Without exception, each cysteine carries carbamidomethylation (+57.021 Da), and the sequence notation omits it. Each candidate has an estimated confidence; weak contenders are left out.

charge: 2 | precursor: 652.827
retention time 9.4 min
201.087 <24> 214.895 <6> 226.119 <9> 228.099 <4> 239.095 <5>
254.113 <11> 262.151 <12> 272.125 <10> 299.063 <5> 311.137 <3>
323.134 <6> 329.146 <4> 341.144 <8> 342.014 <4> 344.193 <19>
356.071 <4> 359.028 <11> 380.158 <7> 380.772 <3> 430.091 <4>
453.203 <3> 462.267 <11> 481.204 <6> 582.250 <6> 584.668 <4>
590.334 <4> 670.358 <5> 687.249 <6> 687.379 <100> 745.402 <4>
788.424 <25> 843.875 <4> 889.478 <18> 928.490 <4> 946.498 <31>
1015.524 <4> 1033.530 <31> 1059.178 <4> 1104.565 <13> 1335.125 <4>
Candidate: EAASGTTPQK[Lactyl]SR
Assignment confidence: 0.90
Modified residues: lactylation on K10; Molecular formula: C52H89N17O22; Calculated mass: 1303.6368 Da; Explained intensity: 71%; Backbone bonds with an ion: 8 of 11; Taxon: Homo sapiens; Observed mass: 1303.639 Da; Residues the ladder does not order: E1-A2, P8-Q9, S11-R12
Fragment ions:
687.379: y5
946.498: y8
1033.530: y9
788.424: y6
201.087: b2
889.478: y7
1104.565: y10
262.151: y2
462.267: y3
254.113: b3-H2O
272.125: b3
226.119: internal-PQ
341.144: b4-H2O
670.358: y5-NH3
1015.524: y9-H2O
928.490: y8-H2O

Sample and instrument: This sample is of Homo sapiens origin. Sample conditions: strain: HepG2; material: cells; health: hepatoblastoma; genotype: wild type; extract: lysine lactylation peptide enrichment (pan anti-Kla). For digestion, trypsin was used. Peptides were fragmented with HCD and the spectra were recorded on Q Exactive HF.